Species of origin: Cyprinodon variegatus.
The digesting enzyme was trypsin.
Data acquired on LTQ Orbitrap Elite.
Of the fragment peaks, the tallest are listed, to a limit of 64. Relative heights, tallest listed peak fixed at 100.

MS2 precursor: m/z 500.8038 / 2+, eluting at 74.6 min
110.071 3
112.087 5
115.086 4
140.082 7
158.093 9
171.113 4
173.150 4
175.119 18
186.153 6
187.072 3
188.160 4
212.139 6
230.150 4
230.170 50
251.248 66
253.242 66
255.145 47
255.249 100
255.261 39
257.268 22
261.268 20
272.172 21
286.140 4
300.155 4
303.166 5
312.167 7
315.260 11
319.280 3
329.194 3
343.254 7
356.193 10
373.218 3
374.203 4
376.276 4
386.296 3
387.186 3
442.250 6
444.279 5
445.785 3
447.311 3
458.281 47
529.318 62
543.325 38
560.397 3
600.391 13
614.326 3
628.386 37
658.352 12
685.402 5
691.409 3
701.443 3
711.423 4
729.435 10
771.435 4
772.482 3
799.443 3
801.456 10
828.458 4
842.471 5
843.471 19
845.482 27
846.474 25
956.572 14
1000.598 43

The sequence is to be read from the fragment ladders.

Converting the precursor at m/z 500.8038 (2+) to neutral mass gives 999.593 Da.

y fragments, read from the C-terminus, starting with one water and one proton (19.018):
y1 175.119: +156.101 = R
y2 272.172: +97.053 = P
y3 373.218: +101.046 = T
y5 543.325: +170.107 = a gap that may be A + V, or G + L/I (this step gives no order)
y6 658.352: +115.027 = D
Subtracting the last y ion from MH+: 342.25 = L/I with the terminal +229.16

b series, N-terminal end first, starting from the mass of a proton (1.007):
b1 343.254: +342.247 = L/I with the terminal +229.16
b2 458.281: +115.027 = D
b3 529.318: +71.037 = A
b4 628.386: +99.068 = V
b5 729.435: +101.049 = T
Step from the last b ion to MH+ less water: 253.15 = a gap that may be P + R (this step gives no order)

[+229.1629]-IDAVTPR matches; calculated mass 999.592 Da. The mass differences alone cannot distinguish L from I.

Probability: 99%
Assigned peaks: 112.087: imm R-NH3, 158.093: y1-NH3, 175.119: y1, 230.170: cleaved tag, 255.145: y2-NH3, 272.172: y2, 286.140: int. DAV, 315.260: a1, 343.254: b1, 356.193: y3-NH3, 373.218: y3, 387.186: int. DAVT, 458.281: b2, 529.318: b3, 543.325: y5, 600.391: a4, 628.386: b4, 658.352: y6, 701.443: a5, 711.423: b5-H2O, 729.435: b5, 1000.598: parent